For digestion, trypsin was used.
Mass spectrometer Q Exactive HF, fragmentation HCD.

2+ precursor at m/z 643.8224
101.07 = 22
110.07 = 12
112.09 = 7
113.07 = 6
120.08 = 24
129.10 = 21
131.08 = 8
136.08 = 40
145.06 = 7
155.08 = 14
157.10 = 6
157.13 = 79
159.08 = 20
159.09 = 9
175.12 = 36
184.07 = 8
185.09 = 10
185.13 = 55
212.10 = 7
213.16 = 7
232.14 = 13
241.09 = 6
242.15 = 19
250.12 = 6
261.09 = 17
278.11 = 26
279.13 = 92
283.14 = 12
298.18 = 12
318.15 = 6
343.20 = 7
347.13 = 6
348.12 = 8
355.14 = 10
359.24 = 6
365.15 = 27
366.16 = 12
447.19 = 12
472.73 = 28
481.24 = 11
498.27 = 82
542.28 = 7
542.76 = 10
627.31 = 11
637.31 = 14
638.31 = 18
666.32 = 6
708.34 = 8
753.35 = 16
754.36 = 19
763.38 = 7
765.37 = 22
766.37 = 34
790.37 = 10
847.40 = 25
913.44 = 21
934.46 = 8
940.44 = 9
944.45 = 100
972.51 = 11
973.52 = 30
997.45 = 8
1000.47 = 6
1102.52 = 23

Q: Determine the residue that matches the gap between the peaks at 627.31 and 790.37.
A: gap=163.06; residue=tyrosine (Y); residue mass=163.06

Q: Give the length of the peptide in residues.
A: A total of 12 residues.

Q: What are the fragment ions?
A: immonium R-NH3 at 112.09, GT-CO internal at 131.08, immonium Y at 136.08, PG internal at 155.08, a2 at 157.13, GT internal at 159.08, y1 at 175.12, b2 at 185.13, b3 at 242.15, PGY internal at 318.15, b4 at 343.20, PGYE internal at 447.19, y8 2+ at 472.73, y4-NH3 at 481.24, y4 at 498.27, y10-H2O 2+ at 542.76, y5 at 627.31, y6 at 790.37, y7 at 847.40, y8 at 944.45, y10 at 1102.52

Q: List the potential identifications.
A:
  AIGTPGYEPPER [confident, 99%]